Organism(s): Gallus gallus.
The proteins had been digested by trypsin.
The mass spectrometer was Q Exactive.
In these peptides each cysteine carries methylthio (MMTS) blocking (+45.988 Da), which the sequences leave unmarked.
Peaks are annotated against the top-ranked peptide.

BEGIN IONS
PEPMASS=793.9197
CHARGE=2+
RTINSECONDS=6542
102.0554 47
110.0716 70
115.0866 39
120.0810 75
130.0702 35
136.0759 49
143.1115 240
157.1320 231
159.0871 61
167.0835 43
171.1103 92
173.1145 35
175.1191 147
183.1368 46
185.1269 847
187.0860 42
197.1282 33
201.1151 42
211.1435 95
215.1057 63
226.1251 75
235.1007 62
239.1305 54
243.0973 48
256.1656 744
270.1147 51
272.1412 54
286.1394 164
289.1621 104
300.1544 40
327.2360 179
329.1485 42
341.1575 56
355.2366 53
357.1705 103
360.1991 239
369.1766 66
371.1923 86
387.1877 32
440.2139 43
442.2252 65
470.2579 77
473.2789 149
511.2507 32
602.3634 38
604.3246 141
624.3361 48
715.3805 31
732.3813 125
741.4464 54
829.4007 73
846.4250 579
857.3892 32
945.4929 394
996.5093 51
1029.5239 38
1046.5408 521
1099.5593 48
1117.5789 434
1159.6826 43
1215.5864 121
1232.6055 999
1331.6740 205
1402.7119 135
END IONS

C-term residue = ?
Residue: arginine (R).

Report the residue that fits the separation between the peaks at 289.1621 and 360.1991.
The distance between the peaks is 71.0370, which fits the residue mass of alanine (A), 71.0371.

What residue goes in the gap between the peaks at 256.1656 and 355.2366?
The two peaks differ by 99.0710; this matches valine (V), residue mass 99.0684.

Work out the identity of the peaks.
175.1191 y1 +R | 289.1621 y2 +N | 360.1991 y3 +A | 473.2789 y4 +L | 604.3246 y5 +M | 732.3813 y6 +Q | 846.4250 y7 +N | 945.4929 y8 +V | 1046.5408 y9 +T | 1117.5789 y10 +A | 1232.6055 y11 +D | 1331.6740 y12 +V | 1402.7119 y13 +A | 185.1269 b2 +LA | 256.1656 b3 +A | 355.2366 b4 +V | 470.2579 b5 +D | 829.4007 y7-NH3 | 1029.5239 y9-NH3 | 1099.5593 y10-H2O | 1215.5864 y11-NH3 | 624.3361 b7-H2O | 157.1320 a2 | 286.1394 internal-AVD | 387.1877 internal-VDAT

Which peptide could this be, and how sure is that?
LAAVDATVNQMLANR (99%)